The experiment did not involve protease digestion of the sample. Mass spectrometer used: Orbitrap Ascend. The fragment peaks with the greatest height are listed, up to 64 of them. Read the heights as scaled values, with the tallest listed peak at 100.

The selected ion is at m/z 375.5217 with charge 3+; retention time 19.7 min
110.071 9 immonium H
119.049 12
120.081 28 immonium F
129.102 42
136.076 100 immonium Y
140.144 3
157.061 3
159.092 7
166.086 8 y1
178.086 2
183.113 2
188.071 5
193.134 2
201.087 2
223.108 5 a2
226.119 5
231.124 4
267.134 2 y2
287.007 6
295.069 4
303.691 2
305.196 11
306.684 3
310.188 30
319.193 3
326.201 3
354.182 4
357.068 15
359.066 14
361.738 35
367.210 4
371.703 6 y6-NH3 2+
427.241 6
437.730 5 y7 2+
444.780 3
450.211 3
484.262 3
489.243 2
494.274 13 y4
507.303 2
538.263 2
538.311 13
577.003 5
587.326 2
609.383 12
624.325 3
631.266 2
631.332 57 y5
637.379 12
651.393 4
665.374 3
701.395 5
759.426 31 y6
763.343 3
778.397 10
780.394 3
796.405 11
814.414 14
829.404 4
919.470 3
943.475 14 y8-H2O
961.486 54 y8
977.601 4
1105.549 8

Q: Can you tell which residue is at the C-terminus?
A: Residue: phenylalanine (F).

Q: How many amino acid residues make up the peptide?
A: Residue count: 9.

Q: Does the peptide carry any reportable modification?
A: The answer is no.

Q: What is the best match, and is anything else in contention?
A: YSDKHRATF (prob. 99%)

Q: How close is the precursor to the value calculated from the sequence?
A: Using the theoretical m/z of 375.5210, one obtains an error of +2.0 ppm.

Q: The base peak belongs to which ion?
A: Peak m/z 136.076 -> immonium Y: the immonium ion of tyrosine.